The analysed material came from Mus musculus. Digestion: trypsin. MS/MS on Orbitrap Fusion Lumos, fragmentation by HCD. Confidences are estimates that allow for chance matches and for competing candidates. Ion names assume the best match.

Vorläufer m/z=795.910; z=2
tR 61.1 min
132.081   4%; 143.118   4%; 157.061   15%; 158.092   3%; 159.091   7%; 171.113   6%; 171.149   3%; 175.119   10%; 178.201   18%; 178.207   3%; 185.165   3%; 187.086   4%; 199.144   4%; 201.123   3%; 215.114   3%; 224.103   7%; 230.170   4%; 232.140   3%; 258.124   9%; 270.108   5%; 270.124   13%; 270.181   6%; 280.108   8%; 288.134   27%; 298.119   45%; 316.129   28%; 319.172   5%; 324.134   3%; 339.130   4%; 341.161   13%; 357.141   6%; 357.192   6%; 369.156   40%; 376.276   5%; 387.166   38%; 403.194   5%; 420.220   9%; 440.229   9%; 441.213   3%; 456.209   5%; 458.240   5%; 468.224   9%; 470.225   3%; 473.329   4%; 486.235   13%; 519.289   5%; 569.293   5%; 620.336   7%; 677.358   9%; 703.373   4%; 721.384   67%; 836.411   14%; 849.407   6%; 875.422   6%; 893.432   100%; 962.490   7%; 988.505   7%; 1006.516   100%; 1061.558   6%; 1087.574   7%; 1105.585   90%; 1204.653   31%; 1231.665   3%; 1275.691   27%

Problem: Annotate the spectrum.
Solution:
143.12	internal-AV-CO
158.09	y(1)-NH3
159.09	Imm-W
171.11	internal-AV
171.15	internal-VV-CO
175.12	y(1)
199.14	internal-VV
201.12	internal-TV
215.11	y(2)-NH3
232.14	y(2)
258.12	internal-WA
270.18	internal-AVV
288.13	a(2)
298.12	b(2)-H2O
316.13	b(2)
319.17	y(3)
357.19	internal-WAV
369.16	b(3)-H2O
387.17	b(3)
403.19	y(4)-NH3
420.22	y(4)
458.24	a(4)
468.22	b(4)-H2O
486.24	b(4)
519.29	y(5)
620.34	y(6)
703.37	y(7)-H2O
721.38	y(7)
836.41	y(8)
875.42	y(9)-H2O
893.43	y(9)
988.51	y(10)-H2O
1006.52	y(10)
1087.57	y(11)-H2O
1105.59	y(11)
1204.65	y(12)
1275.69	y(13)

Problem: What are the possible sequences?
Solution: EWAVVLGDTTVTSGR
Reliability: 99%